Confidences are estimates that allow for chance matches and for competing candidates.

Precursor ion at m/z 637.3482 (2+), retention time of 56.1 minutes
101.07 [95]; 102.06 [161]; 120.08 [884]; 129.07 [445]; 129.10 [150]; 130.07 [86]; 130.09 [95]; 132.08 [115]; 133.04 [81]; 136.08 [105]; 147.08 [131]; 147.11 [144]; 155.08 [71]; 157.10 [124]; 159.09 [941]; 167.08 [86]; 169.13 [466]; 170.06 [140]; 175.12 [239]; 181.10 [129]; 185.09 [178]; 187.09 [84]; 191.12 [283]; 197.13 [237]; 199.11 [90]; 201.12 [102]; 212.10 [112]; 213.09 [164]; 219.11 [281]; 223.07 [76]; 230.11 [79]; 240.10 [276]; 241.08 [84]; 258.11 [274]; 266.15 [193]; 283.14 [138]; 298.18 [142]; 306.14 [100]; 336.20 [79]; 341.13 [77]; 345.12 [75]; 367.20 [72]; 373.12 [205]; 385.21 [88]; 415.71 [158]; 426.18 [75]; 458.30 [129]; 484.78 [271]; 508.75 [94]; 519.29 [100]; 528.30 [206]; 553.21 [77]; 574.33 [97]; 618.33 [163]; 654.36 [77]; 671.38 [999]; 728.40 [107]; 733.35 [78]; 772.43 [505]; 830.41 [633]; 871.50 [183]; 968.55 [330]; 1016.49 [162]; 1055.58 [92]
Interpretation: FASPVTPGQTLR (very high, 99%)
PTMs: none
Chemical formula: C57H92N16O17
Precursor mass error: -0.6 ppm
Protein match: BMA-MAOC-1 (bma-maoc-1, A0A0J9XM38)
Position in protein: 241-252
Residues whose order the peaks leave open: F1-A2, G8-L11
Peak assignments:
101.07 [95] imm(Q); 102.06 [161] ?; 120.08 [884] imm(F); 129.07 [445] ?; 129.10 [150] ?; 130.07 [86] ?; 130.09 [95] ?; 132.08 [115] ?; 133.04 [81] ?; 136.08 [105] ?; 147.08 [131] ?; 147.11 [144] ?; 155.08 [71] ?; 157.10 [124] ?; 159.09 [941] ?; 167.08 [86] ?; 169.13 [466] ?; 170.06 [140] ?; 175.12 [239] y1; 181.10 [129] ?; 185.09 [178] ?; 187.09 [84] ?; 191.12 [283] a2; 197.13 [237] ?; 199.11 [90] ?; 201.12 [102] ?; 212.10 [112] ?; 213.09 [164] ?; 219.11 [281] b2; 223.07 [76] ?; 230.11 [79] ?; 240.10 [276] ?; 241.08 [84] ?; 258.11 [274] ?; 266.15 [193] ?; 283.14 [138] PGQ internal; 298.18 [142] PVT internal; 306.14 [100] b3; 336.20 [79] y6 2+; 341.13 [77] ?; 345.12 [75] ?; 367.20 [72] ?; 373.12 [205] ?; 385.21 [88] SPVT internal; 415.71 [158] ?; 426.18 [75] ?; 458.30 [129] ?; 484.78 [271] y9 2+; 508.75 [94] ?; 519.29 [100] y10-H2O 2+; 528.30 [206] y10 2+; 553.21 [77] ?; 574.33 [97] y5; 618.33 [163] ?; 654.36 [77] y6-NH3; 671.38 [999] y6; 728.40 [107] ?; 733.35 [78] ?; 772.43 [505] y7; 830.41 [633] ?; 871.50 [183] y8; 968.55 [330] y9; 1016.49 [162] ?; 1055.58 [92] y10

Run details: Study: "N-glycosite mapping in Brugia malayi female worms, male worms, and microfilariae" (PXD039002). Organism: Brugia malayi. Sample details: material: microfilariae; time: microfilariae; treatment: PNGase F deglycosylation in 18O water; extract: total tryptic peptides (no enrichment). Proteolysis was carried out with trypsin. Note that the data were acquired on Q Exactive with HCD fragmentation.